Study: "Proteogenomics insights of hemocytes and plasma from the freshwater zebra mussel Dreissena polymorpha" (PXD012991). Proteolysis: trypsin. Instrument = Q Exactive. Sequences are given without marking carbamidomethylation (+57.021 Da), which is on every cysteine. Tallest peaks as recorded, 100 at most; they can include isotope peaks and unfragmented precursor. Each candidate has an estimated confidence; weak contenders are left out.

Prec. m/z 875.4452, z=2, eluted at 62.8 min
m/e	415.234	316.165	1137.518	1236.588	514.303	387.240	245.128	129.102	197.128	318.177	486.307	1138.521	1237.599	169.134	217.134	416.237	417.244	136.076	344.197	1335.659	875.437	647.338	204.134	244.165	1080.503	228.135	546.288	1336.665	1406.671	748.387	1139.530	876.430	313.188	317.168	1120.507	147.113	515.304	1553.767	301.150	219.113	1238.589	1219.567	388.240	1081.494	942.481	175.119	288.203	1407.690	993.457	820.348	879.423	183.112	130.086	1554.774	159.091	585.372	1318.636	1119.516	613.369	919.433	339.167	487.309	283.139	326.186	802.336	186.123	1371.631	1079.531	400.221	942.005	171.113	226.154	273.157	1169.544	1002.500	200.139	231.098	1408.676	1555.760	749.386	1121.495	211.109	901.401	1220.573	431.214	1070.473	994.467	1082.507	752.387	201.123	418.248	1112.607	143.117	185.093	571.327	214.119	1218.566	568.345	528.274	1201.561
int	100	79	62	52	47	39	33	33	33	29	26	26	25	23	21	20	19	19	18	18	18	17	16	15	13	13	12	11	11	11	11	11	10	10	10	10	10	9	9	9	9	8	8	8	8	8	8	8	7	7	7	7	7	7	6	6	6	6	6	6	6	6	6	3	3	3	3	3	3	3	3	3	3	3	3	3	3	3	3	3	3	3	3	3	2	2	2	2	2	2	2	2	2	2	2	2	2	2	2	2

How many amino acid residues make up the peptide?
The peptide is 17 residues long.

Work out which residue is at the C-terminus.
K, lysine.

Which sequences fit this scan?
VPFAVVGSNMTTEVNGK - very strong, 99%

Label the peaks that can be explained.
y1-H2O	129.102
y1-NH3	130.086
internal AV-CO	143.117
y1	147.113
a2	169.134
internal AV	171.113
y2-H2O	186.123
b2	197.128
y2	204.134
internal VN	214.119
internal PF-CO	217.134
internal FA	219.113
internal TE	231.098
internal PF	245.128
y3-NH3	301.150
internal PFA	316.165
internal PFA iso1	317.168
y3	318.177
b3-H2O	326.186
b3	344.197
a4	387.240
a4 iso1	388.240
y4-NH3	400.221
b4	415.234
b4 iso1	416.237
y8-H2O 2+	431.214
a5	486.307
a5 iso1	487.309
b5	514.303
b5 iso1	515.304
y5-H2O	528.274
y5	546.288
internal PFAVVG	571.327
a6	585.372
b6	613.369
y6	647.338
y7	748.387
y7 iso1	749.386
y8	879.423
y9	993.457
y9 iso1	994.467
b10	1002.500
y10	1080.503
y11-H2O	1119.516
y11	1137.518
y11 iso1	1138.521
y11 iso2	1139.530
y12-NH3	1219.567
y12-NH3 iso1	1220.573
y12	1236.588
y12 iso1	1237.599
y13-NH3	1318.636
y13	1335.659
y13 iso1	1336.665
y15	1553.767
y15 iso1	1554.774

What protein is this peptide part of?
Septin-7 (DPMN_193082, A0A9D3Y618), residues 306 to 322.

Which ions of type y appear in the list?
y1, y2, y3, y5, y6, y7, y8, y9, y10, y11, y12, y13 and y15.

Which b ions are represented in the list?
b2, b3, b4, b5, b6 and b10.